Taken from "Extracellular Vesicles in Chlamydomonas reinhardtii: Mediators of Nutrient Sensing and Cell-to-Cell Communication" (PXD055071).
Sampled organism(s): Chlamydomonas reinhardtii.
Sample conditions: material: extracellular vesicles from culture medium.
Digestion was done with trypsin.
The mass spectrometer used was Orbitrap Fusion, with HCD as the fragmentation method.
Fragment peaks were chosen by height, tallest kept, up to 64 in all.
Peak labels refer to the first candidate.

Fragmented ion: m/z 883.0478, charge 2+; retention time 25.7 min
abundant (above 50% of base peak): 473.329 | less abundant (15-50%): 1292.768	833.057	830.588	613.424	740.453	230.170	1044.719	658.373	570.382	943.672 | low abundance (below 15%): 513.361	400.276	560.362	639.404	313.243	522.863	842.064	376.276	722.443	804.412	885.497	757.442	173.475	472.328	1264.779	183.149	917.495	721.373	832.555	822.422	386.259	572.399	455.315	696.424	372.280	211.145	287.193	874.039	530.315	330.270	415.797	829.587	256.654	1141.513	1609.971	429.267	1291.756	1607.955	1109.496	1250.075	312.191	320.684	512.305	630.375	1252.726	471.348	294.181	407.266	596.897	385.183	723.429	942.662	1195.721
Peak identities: {"tag ion": 230.17, "b(1)": 287.19, "a(2)": 372.28, "y(1)": 376.28, "b(2)": 400.28, "IK(tmt) internal": 471.35, "y(2)": 473.33, "b(3)": 513.36, "y(5)^2": 522.86, "b(4)": 570.38, "TIK(tmt) internal": 572.40, "b(5)": 721.37, "b(6)-H2O": 804.41, "b(6)": 822.42, "y(3)": 830.59, "precursor-H2O^2": 874.04, "b(7)-H2O": 917.50, "y(4)": 943.67, "y(5)": 1044.72, "y(6)": 1195.72, "y(7)": 1252.73, "a(8)": 1264.78, "b(8)": 1292.77}
Shortlist: {"(tmt)-GLLGC(triox)TIK(tmt)PK(tmt)": 0.90}
Modifications: a TMT 6/10/11-plex tag on the N-terminus, trioxidation on C5, a TMT 6/10/11-plex tag on K8 and a TMT 6/10/11-plex tag on K10
Elemental formula: C70[13C]12H144N15[15N]3O21S
Precursor error: +1.3 ppm
Explained intensity: 56%
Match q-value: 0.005
Protein match: Ribulose bisphosphate carboxylase large chain (rbcL, P00877)
Location: 168-177
Organism: Chlamydomonas reinhardtii
Measured neutral mass: 1764.081 Da